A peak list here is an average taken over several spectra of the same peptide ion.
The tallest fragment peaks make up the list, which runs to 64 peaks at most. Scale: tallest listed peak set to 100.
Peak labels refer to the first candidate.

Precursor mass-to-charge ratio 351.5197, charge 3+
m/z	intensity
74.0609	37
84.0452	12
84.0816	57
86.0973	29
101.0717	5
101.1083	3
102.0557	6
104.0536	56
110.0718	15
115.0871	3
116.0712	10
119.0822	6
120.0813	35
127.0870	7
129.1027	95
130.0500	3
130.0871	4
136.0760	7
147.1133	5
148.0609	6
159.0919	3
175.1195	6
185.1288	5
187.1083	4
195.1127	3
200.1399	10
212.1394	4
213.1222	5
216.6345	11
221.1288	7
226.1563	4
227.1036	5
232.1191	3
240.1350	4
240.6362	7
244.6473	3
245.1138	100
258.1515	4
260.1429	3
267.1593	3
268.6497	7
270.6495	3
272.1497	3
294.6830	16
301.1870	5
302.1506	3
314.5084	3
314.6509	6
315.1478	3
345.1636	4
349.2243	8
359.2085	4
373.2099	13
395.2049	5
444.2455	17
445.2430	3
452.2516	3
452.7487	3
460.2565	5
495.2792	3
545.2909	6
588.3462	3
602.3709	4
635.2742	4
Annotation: 148.0609 = y1 +E | 245.1138 = y2 +P | 373.2099 = y3 +K | 187.1083 = y3++ | 444.2455 = y4 +A | 545.2909 = y5 +T | 260.1429 = b2 +MK | 130.0500 = y1-H2O | 227.1036 = y2-H2O | 452.2516 = y8-H2O++ | 452.7487 = y8-NH3++ | 301.1870 = int TAK | 74.0609 = imm T | 84.0452 = imm E-H2O | 84.0816 = imm K-NH3 | 101.1083 = imm K | 102.0557 = imm E | 104.0536 = imm M | 120.0813 = imm F | 445.2430 = y4 isotope
Likeliest peptide: MKTFTAKPE
Match confidence: high, 99%
Molecular formula: C47H77N11O14S; Explained intensity: 52%; Source protein: Large ribosomal subunit protein uL13 (rplM, P0AA10); Protein positions: 1-9; Taxon: Escherichia coli; Order not shown by the fragments: M1-K2, T3-F4

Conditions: The sample originates from Escherichia coli. How were the ions fragmented? By HCD.